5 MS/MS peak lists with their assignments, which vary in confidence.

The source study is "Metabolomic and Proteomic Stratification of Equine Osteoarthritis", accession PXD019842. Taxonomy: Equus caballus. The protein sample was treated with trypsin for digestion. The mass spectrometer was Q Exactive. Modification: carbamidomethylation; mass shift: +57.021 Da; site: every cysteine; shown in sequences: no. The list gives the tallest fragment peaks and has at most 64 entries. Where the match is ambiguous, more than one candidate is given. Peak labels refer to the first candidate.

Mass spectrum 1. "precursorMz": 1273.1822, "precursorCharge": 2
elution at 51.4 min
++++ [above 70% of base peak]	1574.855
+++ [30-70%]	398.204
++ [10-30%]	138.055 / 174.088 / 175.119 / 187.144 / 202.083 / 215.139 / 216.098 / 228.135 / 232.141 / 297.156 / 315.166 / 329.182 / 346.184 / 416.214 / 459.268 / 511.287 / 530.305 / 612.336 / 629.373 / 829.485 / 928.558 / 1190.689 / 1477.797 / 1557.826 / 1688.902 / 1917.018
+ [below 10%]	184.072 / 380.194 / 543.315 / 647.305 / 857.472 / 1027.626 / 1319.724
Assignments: 174.088 (a2), 175.119 (y1), 184.072 (b2-H2O), 187.144 (internal-IT-CO), 202.083 (b2), 215.139 (internal-IT), 216.098 (internal-TN), 228.135 (internal-NL), 232.141 (y2), 297.156 (b3-H2O), 315.166 (b3), 329.182 (internal-LTN), 346.184 (y3), 398.204 (b4-H2O), 416.214 (b4), 459.268 (y4), 511.287 (b5-H2O), 530.305 (y5), 612.336 (b6-H2O), 629.373 (y6), 647.305 (internal-PGTEYV), 829.485 (y8), 857.472 (b8), 928.558 (y9), 1027.626 (y10), 1190.689 (y11), 1319.724 (y12), 1477.797 (y14), 1557.826 (y15-NH3), 1574.855 (y15), 1688.902 (y16)
Best match: NSITLTNLNPGTEYVVSIVALNGR (confidence 0.90)
Taxon: Equus caballus; Stretches of unproven order: N1-S2, L5-L8, G11-T12, S17-I18

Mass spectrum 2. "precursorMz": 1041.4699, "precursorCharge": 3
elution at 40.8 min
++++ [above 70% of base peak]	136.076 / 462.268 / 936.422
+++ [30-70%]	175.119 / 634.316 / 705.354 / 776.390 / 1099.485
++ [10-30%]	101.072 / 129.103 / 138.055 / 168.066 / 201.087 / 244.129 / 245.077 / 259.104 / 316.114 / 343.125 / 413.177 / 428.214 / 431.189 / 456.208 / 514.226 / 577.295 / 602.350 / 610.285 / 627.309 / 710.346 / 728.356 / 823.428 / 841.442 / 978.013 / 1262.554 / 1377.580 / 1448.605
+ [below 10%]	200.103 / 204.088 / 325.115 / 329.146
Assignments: 101.072 (immonium Q), 136.076 (immonium Y), 175.119 (y1), 200.103 (internal-QA), 201.087 (internal-AE), 244.129 (internal-SGV), 245.077 (internal-ED), 259.104 (b3), 316.114 (internal-AED), 329.146 (internal-QAE), 343.125 (b4-NH3), 413.177 (b5-H2O), 428.214 (internal-VQAE), 431.189 (b5), 462.268 (y4), 514.226 (b6-H2O), 577.295 (y5), 627.309 (b7-H2O), 634.316 (y6), 705.354 (y7), 728.356 (b8-H2O), 776.390 (y8), 841.442 (b9-H2O), 936.422 (y9), 1099.485 (y10), 1262.554 (y11), 1377.580 (y12), 1448.605 (y13)
Best match: SGNTATLTISGVQAEDEADYYCAAGDSSLR (confidence 0.90)
Taxon: Equus caballus; Stretches of unproven order: S1-N3, T4-A5, T6-E17, S27-L29

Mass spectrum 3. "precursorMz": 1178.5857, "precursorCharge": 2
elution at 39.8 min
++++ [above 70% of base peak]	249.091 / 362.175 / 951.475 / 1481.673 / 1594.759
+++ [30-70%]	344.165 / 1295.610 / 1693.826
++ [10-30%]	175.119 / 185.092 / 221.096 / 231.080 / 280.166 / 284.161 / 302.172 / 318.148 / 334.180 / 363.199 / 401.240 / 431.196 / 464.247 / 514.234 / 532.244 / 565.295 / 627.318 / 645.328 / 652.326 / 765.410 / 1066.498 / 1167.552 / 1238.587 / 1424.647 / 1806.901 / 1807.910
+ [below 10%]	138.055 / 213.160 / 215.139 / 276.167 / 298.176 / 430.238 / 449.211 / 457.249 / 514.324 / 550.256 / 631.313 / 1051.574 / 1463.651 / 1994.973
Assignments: 175.119 (y1), 185.092 (b2-CH4SO), 213.160 (internal-LV), 215.139 (internal-TI), 221.096 (a2), 231.080 (b2-H2O), 249.091 (b2), 276.167 (y2), 284.161 (internal-TIS-H2O), 298.176 (b3-CH4SO), 302.172 (internal-TIS), 334.180 (a3), 344.165 (b3-H2O), 362.175 (b3), 363.199 (y3), 401.240 (internal-STLV), 431.196 (b4-H2O), 449.211 (b4), 464.247 (y4), 532.244 (b5-H2O), 550.256 (b5), 565.295 (y5), 645.328 (b6-H2O), 652.326 (y6), 765.410 (y7), 951.475 (y9), 1066.498 (y10), 1167.552 (y11), 1238.587 (y12), 1295.610 (y13), 1424.647 (y14), 1463.651 (y15-H2O), 1481.673 (y15), 1594.759 (y16), 1693.826 (y17), 1806.901 (y18), 1807.910 (y18 13C)
Best match: M(ox)TISTLVLGEGATDGEISTTSTR (confidence 0.99)
Taxon: Equus caballus; Stretches of unproven order: M1-T2, G15-E16

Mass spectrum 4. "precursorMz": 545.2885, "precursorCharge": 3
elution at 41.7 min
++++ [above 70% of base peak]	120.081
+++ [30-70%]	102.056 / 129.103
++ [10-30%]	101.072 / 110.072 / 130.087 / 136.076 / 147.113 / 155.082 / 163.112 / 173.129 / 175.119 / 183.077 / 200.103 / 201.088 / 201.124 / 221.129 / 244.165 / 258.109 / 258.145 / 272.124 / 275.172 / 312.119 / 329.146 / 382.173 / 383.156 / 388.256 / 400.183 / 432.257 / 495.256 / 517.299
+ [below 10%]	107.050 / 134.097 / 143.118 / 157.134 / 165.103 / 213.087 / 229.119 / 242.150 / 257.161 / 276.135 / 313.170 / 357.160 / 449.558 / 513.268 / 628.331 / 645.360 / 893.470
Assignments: 101.072 (a1), 102.056 (immonium E), 120.081 (immonium F), 129.103 (y1-H2O), 130.087 (y1-NH3), 147.113 (y1), 183.077 (b2-NH3), 200.103 (b2), 201.088 (internal-AE), 201.124 (internal-VE-CO), 229.119 (internal-VE), 242.150 (internal-LQ), 257.161 (y2-H2O), 258.109 (internal-QE), 258.145 (y2-NH3), 272.124 (internal-AEA), 275.172 (y2), 276.135 (internal-FQ), 312.119 (b3-NH3), 329.146 (b3), 382.173 (b4-H2O), 383.156 (b4-NH3), 388.256 (y3), 400.183 (b4), 495.256 (b5-H2O), 513.268 (b5), 517.299 (y4), 628.331 (y5-NH3), 645.360 (y5), 893.470 (y7)
Best match: QAEAIVETFQELQK (confidence 0.99)
Taxon: Equus caballus; Stretches of unproven order: Q1-A2, V6-E7, T8-F9

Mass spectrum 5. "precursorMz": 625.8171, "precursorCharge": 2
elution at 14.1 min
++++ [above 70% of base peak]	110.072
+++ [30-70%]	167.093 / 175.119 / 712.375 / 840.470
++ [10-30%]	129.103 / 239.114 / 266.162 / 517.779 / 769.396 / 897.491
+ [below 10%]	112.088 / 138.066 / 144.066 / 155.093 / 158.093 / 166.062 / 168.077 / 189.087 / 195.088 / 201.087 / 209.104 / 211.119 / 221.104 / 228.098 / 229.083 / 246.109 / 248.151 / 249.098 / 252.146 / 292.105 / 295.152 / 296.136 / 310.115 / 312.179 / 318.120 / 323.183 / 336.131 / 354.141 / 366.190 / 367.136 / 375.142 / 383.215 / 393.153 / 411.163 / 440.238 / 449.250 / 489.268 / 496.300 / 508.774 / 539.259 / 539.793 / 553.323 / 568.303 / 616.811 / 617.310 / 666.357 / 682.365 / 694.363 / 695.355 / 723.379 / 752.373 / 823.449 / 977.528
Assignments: none
Best match: unknown